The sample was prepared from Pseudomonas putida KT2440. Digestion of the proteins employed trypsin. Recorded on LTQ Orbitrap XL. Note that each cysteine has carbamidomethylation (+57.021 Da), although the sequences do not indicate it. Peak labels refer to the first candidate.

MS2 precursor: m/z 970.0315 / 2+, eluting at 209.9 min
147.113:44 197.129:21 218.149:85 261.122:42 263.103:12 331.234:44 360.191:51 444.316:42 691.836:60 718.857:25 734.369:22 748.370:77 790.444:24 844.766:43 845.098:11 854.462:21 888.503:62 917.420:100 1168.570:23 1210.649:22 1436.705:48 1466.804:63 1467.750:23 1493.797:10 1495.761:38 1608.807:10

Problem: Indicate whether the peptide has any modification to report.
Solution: Negative.

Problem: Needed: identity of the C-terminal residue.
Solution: Lysine (K).

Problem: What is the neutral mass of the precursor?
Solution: 1938.048 Da. Working: subtract the proton mass 1.00728 from the m/z, then multiply by 2.

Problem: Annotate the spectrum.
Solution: y1 +K = 147.113, y2 +A = 218.149, y3 +L = 331.234, y4 +L = 444.316, y14 = 1466.804, y15++ +I = 790.444, y17++ +PV = 888.503, b2 +YP = 261.122, b3 +V = 360.191, b13++ = 691.836, b14 +I = 1495.761, b14++ = 748.370, b15 +L = 1608.807, a14 = 1467.750, internal PV = 197.129

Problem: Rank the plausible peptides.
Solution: YPVIGESHDDVLGILLAK - near certain, 99%